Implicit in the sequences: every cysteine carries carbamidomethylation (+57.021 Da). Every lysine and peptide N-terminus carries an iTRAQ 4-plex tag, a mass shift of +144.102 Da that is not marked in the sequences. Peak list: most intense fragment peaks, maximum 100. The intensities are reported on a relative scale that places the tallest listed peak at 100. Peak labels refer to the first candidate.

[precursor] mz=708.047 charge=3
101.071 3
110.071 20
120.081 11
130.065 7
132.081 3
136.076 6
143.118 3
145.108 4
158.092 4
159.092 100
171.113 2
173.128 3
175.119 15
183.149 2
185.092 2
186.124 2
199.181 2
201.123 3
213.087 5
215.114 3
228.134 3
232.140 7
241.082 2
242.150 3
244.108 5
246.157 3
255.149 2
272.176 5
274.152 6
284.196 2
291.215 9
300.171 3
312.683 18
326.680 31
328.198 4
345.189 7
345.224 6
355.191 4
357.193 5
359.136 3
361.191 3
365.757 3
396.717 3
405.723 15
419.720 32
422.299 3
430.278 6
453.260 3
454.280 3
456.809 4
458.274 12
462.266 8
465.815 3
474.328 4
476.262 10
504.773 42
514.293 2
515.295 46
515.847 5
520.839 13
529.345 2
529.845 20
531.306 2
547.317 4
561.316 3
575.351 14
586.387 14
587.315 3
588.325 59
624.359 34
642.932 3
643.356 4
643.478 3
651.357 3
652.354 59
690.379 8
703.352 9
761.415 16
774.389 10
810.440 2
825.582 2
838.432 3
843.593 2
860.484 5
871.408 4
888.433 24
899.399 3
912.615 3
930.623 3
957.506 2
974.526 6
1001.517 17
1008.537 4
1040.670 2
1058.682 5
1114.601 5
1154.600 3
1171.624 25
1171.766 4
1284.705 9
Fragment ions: 175.119 -> y1+, 232.140 -> y2+, 345.224 -> y3+, 531.306 -> y4+, 588.325 -> y5+, 703.352 -> y6+, 774.389 -> y7+, 888.433 -> y8+, 1001.517 -> y9+, 1114.601 -> y10+, 1171.624 -> y11+, 1284.705 -> y12+, 274.152 -> b1+, 345.189 -> b2+, 458.274 -> b3+, 515.295 -> b4+, 652.354 -> b5+, 326.680 -> b5++, 838.432 -> b6+, 419.720 -> b6++, 476.262 -> b7++, 1008.537 -> b8+, 504.773 -> b8++, 561.316 -> b9++, 158.092 -> y1-NH3+, 215.114 -> y2-NH3+, 328.198 -> y3-NH3+, 871.408 -> y8-NH3+, 1154.600 -> y11-NH3+, 246.157 -> a1+, 430.278 -> a3+, 624.359 -> a5+, 810.440 -> a6+, 143.118 -> internal LG-CO, 171.113 -> internal LG, 228.134 -> internal LN, 242.150 -> internal ALG, 244.108 -> internal GW, 272.176 -> internal WL-CO, 284.196 -> internal LGL, 300.171 -> internal WL, 357.193 -> internal WLG, 359.136 -> internal DGW, 110.071 -> imm H, 159.092 -> imm W, 145.108 -> intact tag
First choice: EALGHWLGLLNADGWIGR
Conf.: 0.99
Runners-up: nothing close
Mods: only the fixed ones | Share of listed intensity explained: 70% | Bonds covered: 17 of 17 | Organism: Mus musculus | Measured neutral mass: 2121.119 Da | Stretches of unproven order: none

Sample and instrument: organism=Mus musculus. Recorded for this sample: material: sperm; itraq mix: Cmtm4 knockout and wild type. Digestion protease: trypsin. Measured on Q Exactive.